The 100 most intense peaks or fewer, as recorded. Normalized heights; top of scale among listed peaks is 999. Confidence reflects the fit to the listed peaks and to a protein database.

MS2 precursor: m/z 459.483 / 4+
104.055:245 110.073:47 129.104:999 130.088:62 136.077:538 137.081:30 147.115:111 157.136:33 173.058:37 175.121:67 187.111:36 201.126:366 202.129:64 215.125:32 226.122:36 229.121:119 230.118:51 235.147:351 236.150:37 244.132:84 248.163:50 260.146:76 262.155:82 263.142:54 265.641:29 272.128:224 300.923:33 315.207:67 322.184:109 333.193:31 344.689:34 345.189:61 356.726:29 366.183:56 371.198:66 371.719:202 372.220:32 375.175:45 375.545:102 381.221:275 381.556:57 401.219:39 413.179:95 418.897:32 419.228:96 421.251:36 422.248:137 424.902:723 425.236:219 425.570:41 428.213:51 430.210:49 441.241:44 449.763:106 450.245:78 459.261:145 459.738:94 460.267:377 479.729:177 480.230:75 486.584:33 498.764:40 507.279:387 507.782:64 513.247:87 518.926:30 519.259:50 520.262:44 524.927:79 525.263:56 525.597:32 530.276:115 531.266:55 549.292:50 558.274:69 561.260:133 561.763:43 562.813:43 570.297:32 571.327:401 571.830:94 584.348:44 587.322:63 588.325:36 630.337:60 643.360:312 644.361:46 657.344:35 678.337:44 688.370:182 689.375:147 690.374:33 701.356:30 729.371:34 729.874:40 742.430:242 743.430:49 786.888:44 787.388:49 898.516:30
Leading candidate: YVDGSGHVVDKETTAEK, 0.90
PTMs: none; Backbone bonds with an ion: 6 of 16; Neutral mass: 1833.903 Da; Order not fixed by the main ion series: Y1-V2, G4-S5, G6-K11, T13-E16
Peak identities:
147.115: y1
549.292: y5
678.337: y6
657.344: y12^2
729.371: y14^2
486.584: y14^3
786.888: y15^2
524.927: y15^3
263.142: b2
129.104: y1-H2O
130.088: y1-NH3
235.147: a2
110.073: imm. H
136.077: imm. Y
137.081: imm. Y isotope
236.150: a2 isotope
525.263: y15^3 isotope
525.597: y15^3 2nd isotope
729.874: y14^2 isotope
787.388: y15^2 isotope

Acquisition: Experimental condition: material: bacterial cells; medium: meat simulation medium; time: exponential growth phase. The digesting enzyme was trypsin. Peptides were fragmented with HCD and the spectra were recorded on Q Exactive HF-X.